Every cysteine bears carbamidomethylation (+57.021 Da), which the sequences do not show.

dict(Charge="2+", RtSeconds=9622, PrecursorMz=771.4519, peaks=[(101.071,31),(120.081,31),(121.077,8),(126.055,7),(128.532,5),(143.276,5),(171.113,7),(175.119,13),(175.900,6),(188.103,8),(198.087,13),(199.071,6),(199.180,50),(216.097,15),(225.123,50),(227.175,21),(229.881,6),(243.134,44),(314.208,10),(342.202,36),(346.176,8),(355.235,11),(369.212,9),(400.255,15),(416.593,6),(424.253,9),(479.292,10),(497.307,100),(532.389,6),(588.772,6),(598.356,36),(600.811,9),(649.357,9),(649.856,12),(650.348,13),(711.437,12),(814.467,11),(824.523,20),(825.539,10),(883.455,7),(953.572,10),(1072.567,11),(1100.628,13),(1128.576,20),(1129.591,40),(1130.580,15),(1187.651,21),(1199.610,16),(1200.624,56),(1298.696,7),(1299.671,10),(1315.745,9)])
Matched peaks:
y4	400.26
y5	497.31
y6	598.36
y7	711.44
y8	824.52
y9	953.57
y10	1100.63
y11	1187.65
y12	1315.75
b2	227.18
b3	355.24
y12-NH3	1298.70
y12-H2O^2	649.36
y12-NH3^2	649.86
b4-H2O	424.25
a2	199.18
QS-CO internal	188.10
QS-H2O internal	198.09
QS internal	216.10
EL-H2O internal	225.12
EL internal	243.13
Imm-Q	101.07
Imm-F	120.08
Proposed sequence: LIQSFELLTPPGVK - very strong
Modifications: none
Molecular formula: C73H120N16O20
Monoisotopic mass: 1540.8865 Da
Precursor mass error: +1.8 ppm
Explained intensity: 60%
Bond coverage: 9 of 13
Measured neutral mass: 1540.889 Da

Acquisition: Material from Physcomitrium patens was analysed. The sample: material: protonema; treatment: high light; time: 1 h; mixed genotypes: wild type background (plastid roGFP2 sensor line) and gr1 knockout. The proteins had been digested by trypsin. Fragmentation: HCD; instrument: Q Exactive.